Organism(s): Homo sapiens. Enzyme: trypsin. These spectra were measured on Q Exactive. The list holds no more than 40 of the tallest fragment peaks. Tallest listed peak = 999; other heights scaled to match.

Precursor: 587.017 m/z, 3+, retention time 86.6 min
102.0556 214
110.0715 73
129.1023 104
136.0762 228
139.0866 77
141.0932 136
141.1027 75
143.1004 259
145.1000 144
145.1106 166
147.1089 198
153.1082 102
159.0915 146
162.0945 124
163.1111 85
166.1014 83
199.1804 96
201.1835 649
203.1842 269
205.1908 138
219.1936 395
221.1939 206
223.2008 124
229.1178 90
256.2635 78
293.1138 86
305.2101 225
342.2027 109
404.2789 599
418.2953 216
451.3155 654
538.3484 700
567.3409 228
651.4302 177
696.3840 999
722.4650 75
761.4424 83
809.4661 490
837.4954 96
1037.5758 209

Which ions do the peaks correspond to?
451.32 is y1, 538.35 is y2, 651.43 is y3, 722.47 is y4, 837.50 is y5, 404.28 is b1, 567.34 is b2, 696.38 is b3, 809.47 is b4, 1037.58 is b6, 229.12 is internal-ID, 293.11 is internal-YE, 342.20 is internal-LID, 102.06 is Imm-E, 136.08 is Imm-Y, 305.21 is whole tag

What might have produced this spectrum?
(+304.21)-VYELIDALSK(+304.21) (confidence 0.99)

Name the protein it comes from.
Rabenosyn-5 (RBSN, Q9H1K0), residues 325 to 334.